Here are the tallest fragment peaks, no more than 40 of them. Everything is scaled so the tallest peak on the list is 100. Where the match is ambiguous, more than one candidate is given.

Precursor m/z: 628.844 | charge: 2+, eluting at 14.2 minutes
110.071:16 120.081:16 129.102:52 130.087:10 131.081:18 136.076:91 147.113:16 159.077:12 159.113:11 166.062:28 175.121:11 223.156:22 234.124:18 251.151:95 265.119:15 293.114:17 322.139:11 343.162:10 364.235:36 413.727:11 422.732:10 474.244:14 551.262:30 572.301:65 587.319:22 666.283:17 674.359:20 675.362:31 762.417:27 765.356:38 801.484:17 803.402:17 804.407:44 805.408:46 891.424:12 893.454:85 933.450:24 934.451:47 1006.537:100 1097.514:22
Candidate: IHIKVDTGMSR
Posterior probability: 0.99
PTMs: none
Elemental formula: C53H93N17O16S
Explained intensity: 43%
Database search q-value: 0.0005
Source protein: Alanine racemase (alr, Q6LX41)
Precursor neutral mass: 1255.673 Da
Peak assignments:
110.071 Imm-H
175.121 y1
223.156 a2
251.151 b2
364.235 b3
551.262 y5
572.301 y10++
666.283 y6
765.356 y7
893.454 y8
1006.537 y9
Further peaks fit a co-eluting peptide: SAYEESLNNAR [z=2] - b2 159.077, b3 322.139, y4 474.244, y6 674.359, y7 803.402

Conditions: Species listed for the study: Nitratidesulfovibrio vulgaris str. Hildenborough and Methanococcus maripaludis S2. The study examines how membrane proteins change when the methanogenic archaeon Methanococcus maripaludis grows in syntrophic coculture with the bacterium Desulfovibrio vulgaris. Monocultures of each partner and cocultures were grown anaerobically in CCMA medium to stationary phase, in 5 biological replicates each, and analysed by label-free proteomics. The sample: treatment: monoculture; material: whole cells; medium: CCMA medium, anaerobic, 37 °C; time: stationary phase. The protease used was trypsin. Fragmentation by HCD; spectra measured on Orbitrap Exploris 480.